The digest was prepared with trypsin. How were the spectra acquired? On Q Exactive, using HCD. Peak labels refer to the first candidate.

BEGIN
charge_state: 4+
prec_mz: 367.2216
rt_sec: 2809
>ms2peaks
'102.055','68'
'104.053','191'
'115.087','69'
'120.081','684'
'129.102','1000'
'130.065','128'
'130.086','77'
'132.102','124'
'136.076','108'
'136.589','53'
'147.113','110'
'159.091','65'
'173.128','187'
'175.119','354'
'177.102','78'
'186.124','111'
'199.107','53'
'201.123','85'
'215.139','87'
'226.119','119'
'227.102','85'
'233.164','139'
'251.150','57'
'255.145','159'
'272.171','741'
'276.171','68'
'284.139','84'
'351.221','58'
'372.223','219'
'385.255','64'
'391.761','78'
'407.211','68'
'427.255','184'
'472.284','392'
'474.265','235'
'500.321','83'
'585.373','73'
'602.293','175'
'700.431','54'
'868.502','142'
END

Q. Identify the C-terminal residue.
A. R, arginine.

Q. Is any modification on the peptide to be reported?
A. Modifications to report: none.

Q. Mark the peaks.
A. 272.171 y_2+; 472.284 y_4+; 175.119 y_1+; 255.145 y_2-NH3+; 868.502 y_7+; 585.373 y_5+; 159.091 immonium W; 385.255 y_3+; 136.589 y_2++

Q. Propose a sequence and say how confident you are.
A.
1. IGKGNKPWISLPR (99%)

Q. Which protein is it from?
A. Small ribosomal subunit protein eS4, X isoform (RPS4X, P62701), residues 228 to 240.